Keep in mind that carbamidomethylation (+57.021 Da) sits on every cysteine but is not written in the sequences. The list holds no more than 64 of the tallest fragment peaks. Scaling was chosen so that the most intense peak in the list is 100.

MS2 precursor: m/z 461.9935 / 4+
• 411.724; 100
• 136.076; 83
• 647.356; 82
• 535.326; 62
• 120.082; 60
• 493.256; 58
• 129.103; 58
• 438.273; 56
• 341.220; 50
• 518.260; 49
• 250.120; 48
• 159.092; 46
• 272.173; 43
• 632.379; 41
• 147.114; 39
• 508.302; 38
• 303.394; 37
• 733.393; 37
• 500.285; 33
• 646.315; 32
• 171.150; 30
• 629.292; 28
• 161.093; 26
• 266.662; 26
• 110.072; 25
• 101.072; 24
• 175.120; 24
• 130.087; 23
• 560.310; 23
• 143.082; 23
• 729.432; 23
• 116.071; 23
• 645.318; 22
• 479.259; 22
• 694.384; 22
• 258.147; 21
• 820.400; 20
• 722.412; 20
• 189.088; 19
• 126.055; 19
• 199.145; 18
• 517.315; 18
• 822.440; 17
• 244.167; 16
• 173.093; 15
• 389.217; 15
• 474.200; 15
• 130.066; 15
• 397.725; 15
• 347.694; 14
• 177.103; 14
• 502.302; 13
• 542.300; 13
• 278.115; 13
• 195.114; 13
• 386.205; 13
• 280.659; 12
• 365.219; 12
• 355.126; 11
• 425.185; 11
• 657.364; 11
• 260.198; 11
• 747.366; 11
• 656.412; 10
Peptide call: RITHWQYLTQDQQK
Probability correct: 99%
Mods: none; Formula: C82H125N25O24; Share of listed intensity explained: 38%; Measured neutral mass: 1843.945 Da; Residues the ladder does not order: R1-H4, D11-Q13
Peak identities: 147.114 = y1 | 518.260 = y4 | 646.315 = y5 | 747.366 = y6 | 508.302 = b4 | 694.384 = b5 | 347.694 = b5++ | 822.440 = b6 | 411.724 = b6++ | 493.256 = b7++ | 129.103 = y1-H2O | 130.087 = y1-NH3 | 258.147 = y2-NH3 | 386.205 = y3-NH3 | 629.292 = y5-NH3 | 101.072 = immonium Q | 110.072 = immonium H | 136.076 = immonium Y | 159.092 = immonium W
Probable co-eluting peptide: VVYTPPPPPPPPK [z=3] - 199.145 = b2 | 244.167 = y2 | 341.220 = y3 | 438.273 = y4 | 535.326 = y5 | 560.310 = b5 | 632.379 = y6 | 657.364 = b6 | 729.432 = y7

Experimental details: Organism: Drosophila melanogaster. Proteins were subjected to digestion with trypsin. Spectra were acquired by HCD fragmentation.